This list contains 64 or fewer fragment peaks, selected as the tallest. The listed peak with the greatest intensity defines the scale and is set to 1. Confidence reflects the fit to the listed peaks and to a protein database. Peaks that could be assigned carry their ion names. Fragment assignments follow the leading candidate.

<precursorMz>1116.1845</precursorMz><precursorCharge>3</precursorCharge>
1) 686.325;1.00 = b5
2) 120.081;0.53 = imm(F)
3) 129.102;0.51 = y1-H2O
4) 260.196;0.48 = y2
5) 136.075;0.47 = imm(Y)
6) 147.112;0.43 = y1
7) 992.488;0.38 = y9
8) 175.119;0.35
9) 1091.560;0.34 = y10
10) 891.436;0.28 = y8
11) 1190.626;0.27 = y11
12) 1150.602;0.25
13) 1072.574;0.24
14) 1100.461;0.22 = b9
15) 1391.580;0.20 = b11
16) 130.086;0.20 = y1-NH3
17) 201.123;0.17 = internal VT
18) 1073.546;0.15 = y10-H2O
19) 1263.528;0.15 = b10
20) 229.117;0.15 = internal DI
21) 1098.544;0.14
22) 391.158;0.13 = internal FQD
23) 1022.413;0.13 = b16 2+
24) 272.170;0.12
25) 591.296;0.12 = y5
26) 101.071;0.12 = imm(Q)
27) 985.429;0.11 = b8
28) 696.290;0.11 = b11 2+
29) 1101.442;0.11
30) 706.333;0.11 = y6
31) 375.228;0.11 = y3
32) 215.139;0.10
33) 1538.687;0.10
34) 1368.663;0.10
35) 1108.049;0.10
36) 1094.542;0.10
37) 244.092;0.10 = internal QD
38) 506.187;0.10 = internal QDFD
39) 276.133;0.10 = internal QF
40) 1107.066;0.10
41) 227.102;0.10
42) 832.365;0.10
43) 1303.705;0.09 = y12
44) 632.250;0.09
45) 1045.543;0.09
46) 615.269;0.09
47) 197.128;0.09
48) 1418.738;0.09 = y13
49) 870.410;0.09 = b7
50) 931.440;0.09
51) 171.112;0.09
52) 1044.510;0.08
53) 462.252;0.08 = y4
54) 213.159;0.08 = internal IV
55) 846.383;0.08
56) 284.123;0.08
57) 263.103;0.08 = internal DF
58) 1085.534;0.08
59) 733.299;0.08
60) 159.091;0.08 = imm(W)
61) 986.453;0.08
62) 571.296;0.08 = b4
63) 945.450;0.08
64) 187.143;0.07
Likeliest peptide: LRDWDPSDDYQFQDFDIVVTGKN[Deamidated]ESDIK
Match confidence: 98%
Other possibilities: none
Mass error: +0.1 ppm
Explained intensity: 71%
Backbone bonds with an ion: 19 of 27
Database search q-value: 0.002
Measured neutral mass: 3345.532 Da
Stretches of unproven order: L1-W4, P6-S7, F12-F15, G21-K22

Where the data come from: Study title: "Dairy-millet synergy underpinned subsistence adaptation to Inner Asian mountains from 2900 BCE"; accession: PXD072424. The proteins had been digested by trypsin. What were the spectra measured on? Q Exactive HF.